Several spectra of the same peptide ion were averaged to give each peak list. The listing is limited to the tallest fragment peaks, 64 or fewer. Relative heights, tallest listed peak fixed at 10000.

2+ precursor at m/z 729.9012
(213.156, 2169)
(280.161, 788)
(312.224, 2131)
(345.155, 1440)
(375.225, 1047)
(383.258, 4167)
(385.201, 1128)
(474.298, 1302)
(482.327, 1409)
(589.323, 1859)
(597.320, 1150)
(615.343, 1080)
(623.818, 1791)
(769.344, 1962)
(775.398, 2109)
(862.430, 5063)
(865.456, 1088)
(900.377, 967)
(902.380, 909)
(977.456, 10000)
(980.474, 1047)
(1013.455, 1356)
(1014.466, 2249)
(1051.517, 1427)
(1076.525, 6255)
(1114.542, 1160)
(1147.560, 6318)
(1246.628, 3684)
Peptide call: IVVAVDSWDVLSR
Confidence: 99%
Other candidates: none
PTMs: none
Formula: C66H107N17O20
Monoisotopic mass: 1457.7878 Da
Share of listed intensity explained: 75%
Bonds covered: 9 of 12
Annotation: {"977.456": "y8", "1147.560": "y10", "1076.525": "y9", "862.430": "y7", "383.258": "b4", "1246.628": "y11", "213.156": "b2", "312.224": "b3", "775.398": "y6", "589.323": "y5", "623.818": "y11++", "482.327": "b5", "474.298": "y4", "385.201": "int. VAVD", "375.225": "y3"}

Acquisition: Organism: Zea mays. Peptides were fragmented with CID.